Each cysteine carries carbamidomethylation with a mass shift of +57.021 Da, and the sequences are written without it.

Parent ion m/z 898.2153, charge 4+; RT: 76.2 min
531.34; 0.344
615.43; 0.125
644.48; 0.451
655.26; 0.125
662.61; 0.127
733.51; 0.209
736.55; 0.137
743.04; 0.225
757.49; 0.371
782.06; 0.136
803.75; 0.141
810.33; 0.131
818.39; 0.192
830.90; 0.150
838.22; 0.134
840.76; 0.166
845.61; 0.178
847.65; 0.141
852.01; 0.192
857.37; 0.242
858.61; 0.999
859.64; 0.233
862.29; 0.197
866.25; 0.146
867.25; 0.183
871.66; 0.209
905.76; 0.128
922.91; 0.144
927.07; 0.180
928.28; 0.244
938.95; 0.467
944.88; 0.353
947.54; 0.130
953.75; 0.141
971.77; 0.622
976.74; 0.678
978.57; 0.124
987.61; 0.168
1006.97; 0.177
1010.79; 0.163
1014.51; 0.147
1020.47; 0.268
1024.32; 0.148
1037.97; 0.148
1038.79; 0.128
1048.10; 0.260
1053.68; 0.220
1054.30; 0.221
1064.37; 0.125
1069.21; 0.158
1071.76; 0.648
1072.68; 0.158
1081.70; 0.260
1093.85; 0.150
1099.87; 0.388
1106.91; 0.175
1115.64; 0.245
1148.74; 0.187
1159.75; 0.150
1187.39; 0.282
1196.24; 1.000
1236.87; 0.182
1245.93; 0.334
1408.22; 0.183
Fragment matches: 531.34 = y5; 644.48 = y6 +L; 757.49 = y7 +L; 858.61 = y8 +T; 971.77 = y9 +L; 1099.87 = y10 +Q; 1037.97 = b18++; 1196.24 = b21++ +STQ; 953.75 = y9-H2O; 1081.70 = b19++ or y10-H2O; 859.64 = y8 13C
Peptide call: IDNADELLESFLEGFHDESTQVQLTLLTAIVK via the M+1 peak [tentative] or IDN(+0.98)ADELLESFLEGFHDESTQVQLTLLTAIVK [doubtful] or IDNADELLESFLEGFHDESTQ(+0.98)VQLTLLTAIVK [doubtful]
Measured neutral mass: 3588.832 Da (M+1 peak)

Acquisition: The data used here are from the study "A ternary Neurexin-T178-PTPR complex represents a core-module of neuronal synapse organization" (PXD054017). The study covers Mus musculus and Rattus norvegicus. The sample: material: brain membrane fraction; treatment: affinity purification with anti-CAC1E; method: Orbitrap Elite, CID top10. The protease used was trypsin. Fragment ions were generated by CID. Fragment tolerance: 0.5 m/z.